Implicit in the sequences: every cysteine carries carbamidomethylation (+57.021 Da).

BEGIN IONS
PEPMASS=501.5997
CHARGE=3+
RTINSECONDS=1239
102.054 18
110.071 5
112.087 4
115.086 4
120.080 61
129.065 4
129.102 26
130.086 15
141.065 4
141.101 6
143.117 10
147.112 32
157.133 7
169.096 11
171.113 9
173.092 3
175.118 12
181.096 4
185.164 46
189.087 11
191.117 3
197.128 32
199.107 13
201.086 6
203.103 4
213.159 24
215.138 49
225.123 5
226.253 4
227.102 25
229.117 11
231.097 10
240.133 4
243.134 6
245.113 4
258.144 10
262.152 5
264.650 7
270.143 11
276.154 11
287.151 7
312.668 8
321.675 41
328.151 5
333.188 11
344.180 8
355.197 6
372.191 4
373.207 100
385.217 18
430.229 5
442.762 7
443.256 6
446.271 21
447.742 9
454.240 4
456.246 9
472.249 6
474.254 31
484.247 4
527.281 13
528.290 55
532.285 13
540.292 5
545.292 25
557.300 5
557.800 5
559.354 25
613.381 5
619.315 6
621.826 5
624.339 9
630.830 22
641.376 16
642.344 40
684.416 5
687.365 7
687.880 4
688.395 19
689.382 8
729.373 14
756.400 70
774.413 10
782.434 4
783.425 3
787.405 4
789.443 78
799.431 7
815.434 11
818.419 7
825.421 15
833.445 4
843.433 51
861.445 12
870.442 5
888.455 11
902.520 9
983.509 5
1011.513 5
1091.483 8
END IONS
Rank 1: ELFRLDSPATPEK
Assignment confidence: 0.99
Molecular formula: C67H107N17O22 | Calculated monoisotopic mass: 1501.7777 Da | Mass error: -0.3 ppm | Cleavages seen: 10 of 12 | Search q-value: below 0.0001 | Observed mass: 1501.777 Da
Fragment ions: 102.05 a(1), 112.09 R-NH3 immonium, 120.08 F immonium, 129.10 y(1)-H2O, 130.09 y(1)-NH3, 141.10 PA-CO internal, 147.11 y(1), 169.10 PA internal, 171.11 TP-CO internal, 173.09 AT internal, 181.10 TP-H2O internal, 199.11 TP internal, 215.14 a(2), 225.12 b(2)-H2O, 227.10 PE internal, 229.12 y(4)-NH3^2, 243.13 b(2), 258.14 y(2)-H2O, 264.65 b(4)-H2O^2, 270.14 PAT internal, 276.15 y(2), 312.67 y(6)-H2O^2, 321.68 y(6)^2, 328.15 TPE internal, 355.20 y(3)-H2O, 372.19 b(3)-H2O, 373.21 y(3), 385.22 RLD internal, 456.25 y(4)-H2O, 472.25 RLDS internal, 474.25 y(4), 527.28 y(5)-H2O, 528.29 b(4)-H2O, 532.29 FRLD internal, 545.29 y(5), 557.30 y(10)^2, 557.80 y(10)^2 iso1, 621.83 y(11)-H2O^2, 624.34 y(6)-H2O, 630.83 y(11)^2, 641.38 b(5)-H2O, 642.34 y(6), 687.37 y(12)^2, 729.37 y(7), 756.40 b(6)-H2O, 774.41 b(6), 833.45 a(7), 843.43 b(7)-H2O, 861.45 b(7), 1011.51 b(9)-H2O
Another precursor seems to contribute: VLTEIIASR (2+), giving 175.12 y(1), 213.16 b(2), 262.15 y(2), 333.19 y(3), 446.27 y(4), 559.35 y(5), 688.40 y(6), 789.44 y(7)

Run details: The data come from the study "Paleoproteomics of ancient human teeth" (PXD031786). The sample was sourced from Homo sapiens. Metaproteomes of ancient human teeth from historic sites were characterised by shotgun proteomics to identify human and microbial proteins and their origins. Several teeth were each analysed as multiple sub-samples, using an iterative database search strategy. Sample conditions: material: ancient tooth. Cleavage enzyme: trypsin. The data come from Orbitrap Exploris 480.